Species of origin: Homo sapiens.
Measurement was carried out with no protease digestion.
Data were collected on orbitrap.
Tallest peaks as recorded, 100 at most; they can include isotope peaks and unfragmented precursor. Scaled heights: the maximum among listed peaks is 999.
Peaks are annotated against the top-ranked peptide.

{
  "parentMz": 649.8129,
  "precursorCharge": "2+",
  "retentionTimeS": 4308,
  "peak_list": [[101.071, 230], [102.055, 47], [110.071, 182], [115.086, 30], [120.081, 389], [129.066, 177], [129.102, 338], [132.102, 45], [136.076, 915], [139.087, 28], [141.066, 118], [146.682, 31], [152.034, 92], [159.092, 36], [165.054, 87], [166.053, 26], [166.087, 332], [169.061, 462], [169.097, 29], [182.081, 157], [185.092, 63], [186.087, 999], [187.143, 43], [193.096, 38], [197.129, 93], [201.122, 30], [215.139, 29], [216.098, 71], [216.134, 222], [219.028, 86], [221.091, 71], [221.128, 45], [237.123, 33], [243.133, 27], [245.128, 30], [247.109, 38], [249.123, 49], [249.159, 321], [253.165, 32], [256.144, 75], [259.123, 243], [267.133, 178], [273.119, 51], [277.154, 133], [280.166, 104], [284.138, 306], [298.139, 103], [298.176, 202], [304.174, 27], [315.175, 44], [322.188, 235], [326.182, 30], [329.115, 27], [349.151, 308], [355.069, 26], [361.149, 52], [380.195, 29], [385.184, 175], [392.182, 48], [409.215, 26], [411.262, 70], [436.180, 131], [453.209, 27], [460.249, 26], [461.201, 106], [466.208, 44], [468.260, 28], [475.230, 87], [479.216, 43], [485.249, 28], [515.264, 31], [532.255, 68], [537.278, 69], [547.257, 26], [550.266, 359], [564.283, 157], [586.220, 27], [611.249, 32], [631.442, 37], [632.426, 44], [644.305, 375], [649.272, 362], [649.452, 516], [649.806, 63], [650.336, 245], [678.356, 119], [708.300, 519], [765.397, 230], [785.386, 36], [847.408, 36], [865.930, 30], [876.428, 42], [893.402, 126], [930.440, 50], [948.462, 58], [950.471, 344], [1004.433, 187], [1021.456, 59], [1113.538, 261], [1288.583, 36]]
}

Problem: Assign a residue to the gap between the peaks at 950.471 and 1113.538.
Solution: The interval measures 163.067 and matches tyrosine (Y), residue mass 163.063.

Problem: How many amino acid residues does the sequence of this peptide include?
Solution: A total of 11 residues.

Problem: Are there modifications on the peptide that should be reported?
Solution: No, nothing to report.

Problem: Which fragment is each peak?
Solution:
y1 +F: 166.09
y2 +T: 267.13
y3 +W: 453.21
y4 +P: 550.27
y5 +K: 678.36
y6 +S: 765.40
y8 +GQ: 950.47
y9 +Y: 1113.54
b2 +GQ: 186.09
b3 +Y: 349.15
y2-H2O: 249.12
y4-H2O: 532.26
y7-NH3: 876.43
b2-NH3: 169.06
int YG-CO: 193.10
int QS: 216.10
int SK: 216.13
int YG: 221.09
int PW-CO: 256.14
int GQS: 273.12
int PW: 284.14
int PWT: 385.18
int YGQS: 436.18
Imm-Q: 101.07
Imm-F: 120.08
Imm-Y: 136.08
Imm-W: 159.09

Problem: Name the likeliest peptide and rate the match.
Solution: GQYGQSKPWTF (0.99)

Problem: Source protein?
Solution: Paired box protein Pax-3 (PAX3, P23760), residues 469 to 479.